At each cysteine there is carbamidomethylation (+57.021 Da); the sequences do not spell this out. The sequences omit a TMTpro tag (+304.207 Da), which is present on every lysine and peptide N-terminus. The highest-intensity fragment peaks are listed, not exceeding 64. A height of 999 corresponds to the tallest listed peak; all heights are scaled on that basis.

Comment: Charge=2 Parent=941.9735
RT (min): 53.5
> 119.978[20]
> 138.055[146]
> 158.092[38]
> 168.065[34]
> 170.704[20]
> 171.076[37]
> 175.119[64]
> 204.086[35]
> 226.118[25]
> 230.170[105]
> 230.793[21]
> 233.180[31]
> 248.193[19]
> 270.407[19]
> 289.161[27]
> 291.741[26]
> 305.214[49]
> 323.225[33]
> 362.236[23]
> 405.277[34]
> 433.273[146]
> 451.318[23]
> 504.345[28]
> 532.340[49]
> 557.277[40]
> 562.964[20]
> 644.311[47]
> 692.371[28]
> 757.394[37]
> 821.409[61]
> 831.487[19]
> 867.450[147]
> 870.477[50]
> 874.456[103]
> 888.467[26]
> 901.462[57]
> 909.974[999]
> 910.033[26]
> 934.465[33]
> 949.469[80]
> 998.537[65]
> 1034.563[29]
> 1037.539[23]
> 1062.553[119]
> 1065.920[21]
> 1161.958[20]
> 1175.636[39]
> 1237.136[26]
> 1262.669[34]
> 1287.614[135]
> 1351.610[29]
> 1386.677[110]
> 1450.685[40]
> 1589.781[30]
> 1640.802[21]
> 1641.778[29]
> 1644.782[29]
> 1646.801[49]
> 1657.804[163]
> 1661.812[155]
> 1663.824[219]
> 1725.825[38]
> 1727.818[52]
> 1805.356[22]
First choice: QVCEQLISGQM[+15.9949]NR (prob. 99%)
Molecular formula: C70[13C]7H132N22[15N]2O26S2; Monoisotopic mass: 1881.9362 Da; Error: -2.0 ppm; Organism: Homo sapiens; Order taken from the database: G9-M11
Fragment assignments: y1-NH3 = 158.092, y1 = 175.119, y2 = 289.161, cleaved tag = 305.214, a1 = 405.277, b1 = 433.273, a2 = 504.345, b2 = 532.340, y5-CH4SO = 557.277, y6-CH4SO = 644.311, b3 = 692.371, y7-CH4SO = 757.394, b4 = 821.409, y8-CH4SO = 870.477, precursor-CH4SO 2+ = 909.974, y8 = 934.465, b5 = 949.469, y9-CH4SO = 998.537, a6 = 1034.563, b6 = 1062.553, b7 = 1175.636, b8 = 1262.669, y11-CH4SO = 1287.614, y11 = 1351.610, y12-CH4SO = 1386.677, y12 = 1450.685

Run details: Taxon: Homo sapiens. The enzyme used for digestion was trypsin. Fragment spectra were generated by HCD and measured on Orbitrap Exploris 480.